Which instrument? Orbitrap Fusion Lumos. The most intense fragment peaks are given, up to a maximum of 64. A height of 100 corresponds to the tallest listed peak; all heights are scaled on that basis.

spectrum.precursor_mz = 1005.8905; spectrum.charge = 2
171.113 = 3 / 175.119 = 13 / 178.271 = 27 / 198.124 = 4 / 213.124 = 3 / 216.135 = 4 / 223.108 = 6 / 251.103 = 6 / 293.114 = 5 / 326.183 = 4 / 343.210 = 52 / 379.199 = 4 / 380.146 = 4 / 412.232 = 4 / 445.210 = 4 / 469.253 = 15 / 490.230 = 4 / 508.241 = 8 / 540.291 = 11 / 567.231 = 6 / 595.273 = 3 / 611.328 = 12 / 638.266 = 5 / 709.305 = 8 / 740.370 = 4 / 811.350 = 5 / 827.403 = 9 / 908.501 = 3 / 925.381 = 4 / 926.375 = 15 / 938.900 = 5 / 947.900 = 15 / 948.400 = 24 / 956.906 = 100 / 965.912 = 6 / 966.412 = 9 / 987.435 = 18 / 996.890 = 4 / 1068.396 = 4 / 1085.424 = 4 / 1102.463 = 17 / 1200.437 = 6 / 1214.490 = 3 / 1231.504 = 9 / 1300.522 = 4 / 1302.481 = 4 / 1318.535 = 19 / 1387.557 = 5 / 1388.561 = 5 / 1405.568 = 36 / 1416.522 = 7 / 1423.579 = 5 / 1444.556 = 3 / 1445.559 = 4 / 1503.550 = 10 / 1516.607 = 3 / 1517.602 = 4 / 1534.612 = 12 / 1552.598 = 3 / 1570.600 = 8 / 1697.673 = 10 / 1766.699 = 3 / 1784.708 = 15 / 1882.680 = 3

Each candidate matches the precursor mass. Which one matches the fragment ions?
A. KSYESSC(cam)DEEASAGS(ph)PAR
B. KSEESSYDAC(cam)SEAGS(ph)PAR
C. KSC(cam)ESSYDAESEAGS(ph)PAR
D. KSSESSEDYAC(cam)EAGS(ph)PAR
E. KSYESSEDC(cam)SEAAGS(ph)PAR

Best fit: E

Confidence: 0.99
Labelled peaks:
| m/z | ion |
|---|---|
| 956.906 | p-98(2+) |
| 343.210 | y3 |
| 1405.568 | y14-98 |
| 1318.535 | y13-98 |
| 987.435 | y10-98 |
| 1102.463 | y11-98 |
| 926.375 | b8 |
| 469.253 | y5-98 |
| 1784.708 | y17-98 |
| 175.119 | y1 |
| 1534.612 | y15-98 |
| 611.328 | y7-98 |
| 540.291 | y6-98 |
| 1503.550 | y14 |
| 1697.673 | y16-98 |
| 1231.504 | y12-98 |
| 827.403 | y9-98 |
| 1570.600 | b15-98 |
| 508.241 | b4 |
| 709.305 | y7 |
| 1416.522 | y13 |
| 1200.437 | y11 |
| 251.103 | int(SY) |
| 223.108 | int(SY-28) |
| 567.231 | y5 |
| 638.266 | y6 |
| 811.350 | b7 |
| 293.114 | int(YE) |
| 216.135 | b2 |
| 740.370 | y8-98 |
| 996.890 | p-18(2+) |
| 1445.559 | b13+i |
| 925.381 | y9 |
| 380.146 | int(SYE) |
| 379.199 | b3 |
| 1068.396 | b9-18 |
| 198.124 | b2-18 |
| 412.232 | y4-98 |
| 1302.481 | b11 |
| 490.230 | b4-18 |
| 326.183 | y3-17 |
| 1882.680 | y17 |
| 595.273 | b5 |
| 1444.556 | b13 |